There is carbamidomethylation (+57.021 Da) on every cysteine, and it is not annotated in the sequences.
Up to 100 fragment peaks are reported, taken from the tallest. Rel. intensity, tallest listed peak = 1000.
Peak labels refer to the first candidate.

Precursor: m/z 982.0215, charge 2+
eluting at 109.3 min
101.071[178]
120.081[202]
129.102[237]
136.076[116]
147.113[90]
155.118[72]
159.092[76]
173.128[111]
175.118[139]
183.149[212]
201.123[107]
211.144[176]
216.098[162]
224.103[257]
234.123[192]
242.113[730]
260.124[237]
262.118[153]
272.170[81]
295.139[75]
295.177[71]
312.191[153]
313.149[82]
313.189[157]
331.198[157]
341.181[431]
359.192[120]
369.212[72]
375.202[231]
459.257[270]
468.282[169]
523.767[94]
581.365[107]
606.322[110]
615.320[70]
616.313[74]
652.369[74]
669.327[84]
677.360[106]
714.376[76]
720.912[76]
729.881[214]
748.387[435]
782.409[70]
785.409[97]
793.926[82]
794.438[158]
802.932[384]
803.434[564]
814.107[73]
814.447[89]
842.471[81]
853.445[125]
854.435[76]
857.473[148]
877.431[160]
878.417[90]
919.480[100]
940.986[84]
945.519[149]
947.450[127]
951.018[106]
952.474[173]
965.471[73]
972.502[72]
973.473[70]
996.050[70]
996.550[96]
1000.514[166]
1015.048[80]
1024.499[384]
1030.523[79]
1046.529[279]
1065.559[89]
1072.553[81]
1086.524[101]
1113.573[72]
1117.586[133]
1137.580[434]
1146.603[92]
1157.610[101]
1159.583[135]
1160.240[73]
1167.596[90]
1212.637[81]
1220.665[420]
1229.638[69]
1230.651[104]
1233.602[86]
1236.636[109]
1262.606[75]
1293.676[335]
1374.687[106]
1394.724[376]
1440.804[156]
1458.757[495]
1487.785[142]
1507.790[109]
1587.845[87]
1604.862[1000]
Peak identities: y1 +K 147.11 | y6 748.39 | y7 +E 877.43 | y8 +F 1024.50 | y9 +I 1137.58 | y11 +GV 1293.68 | y12 +T 1394.72 | y13 +L 1507.79 | y14 +P 1604.86 | y14(2+) 802.93 | b3 +AST 260.12 | b4 +V 359.19 | y1-H2O 129.10 | y14-NH3 1587.85 | y14-H2O(2+) 793.93 | b3-H2O 242.11 | b4-H2O 341.18 | b7-H2O 652.37 | a4 331.20 | internal PLT 312.19 | internal PLTG 369.21 | internal PLTGV 468.28 | internal PLTGVI 581.37 | Imm-F 120.08 | y14(2+) iso1 803.43
Candidate peptides:
#1 ASTVPLTGVIFEPFEEVK: 0.99
Modifications: none
Elemental formula: C92H143N19O28
Calculated monoisotopic mass: 1962.0350 Da
Share of listed intensity explained: 43%
Bonds covered: 10 of 17
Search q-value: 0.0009
Residues the ladder does not order: A1-T3, G8-V9, P13-V17

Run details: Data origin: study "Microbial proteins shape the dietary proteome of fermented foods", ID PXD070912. The digestion used trypsin. The spectra come from Orbitrap Exploris 480, and fragmentation was by HCD.